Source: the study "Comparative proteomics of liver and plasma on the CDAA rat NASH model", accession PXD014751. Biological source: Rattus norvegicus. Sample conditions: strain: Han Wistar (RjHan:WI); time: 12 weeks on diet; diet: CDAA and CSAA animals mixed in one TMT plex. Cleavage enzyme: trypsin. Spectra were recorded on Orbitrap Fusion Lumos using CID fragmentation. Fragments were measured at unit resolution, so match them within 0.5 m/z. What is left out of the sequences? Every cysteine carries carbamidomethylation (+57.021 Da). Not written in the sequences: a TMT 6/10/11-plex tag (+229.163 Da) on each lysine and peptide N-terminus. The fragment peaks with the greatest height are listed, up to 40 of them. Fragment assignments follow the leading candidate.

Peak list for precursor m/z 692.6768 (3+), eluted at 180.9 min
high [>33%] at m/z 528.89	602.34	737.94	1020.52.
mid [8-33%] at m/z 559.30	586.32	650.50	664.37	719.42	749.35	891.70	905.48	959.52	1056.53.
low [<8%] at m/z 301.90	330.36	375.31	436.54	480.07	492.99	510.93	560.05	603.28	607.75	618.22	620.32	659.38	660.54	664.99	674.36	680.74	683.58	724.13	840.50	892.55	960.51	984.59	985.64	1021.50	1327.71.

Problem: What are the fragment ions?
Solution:
| m/z | ion |
|---|---|
| 602.34 | y5 |
| 749.35 | y6 |
| 375.31 | y6^2 |
| 959.52 | y8 |
| 1056.53 | y9 |
| 528.89 | y9^2 |
| 586.32 | y10^2 |
| 620.32 | b3 |
| 719.42 | b4 |
| 905.48 | b6 |
| 1020.52 | b7 |
| 559.30 | b8^2 |
| 607.75 | b9^2 |
| 1327.71 | b10 |
| 664.37 | b10^2 |
| 737.94 | b11^2 |
| 960.51 | y8 isotope |
| 1021.50 | b7 isotope |

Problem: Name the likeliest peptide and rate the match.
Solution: DFQVGEDPPLFPSENR
Estimated confidence: near certain

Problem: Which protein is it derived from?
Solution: Transmembrane emp24 domain-containing protein 7 (Tmed7, D3ZTX0), residues 127 to 142.

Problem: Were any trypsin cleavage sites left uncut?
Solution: No missed sites.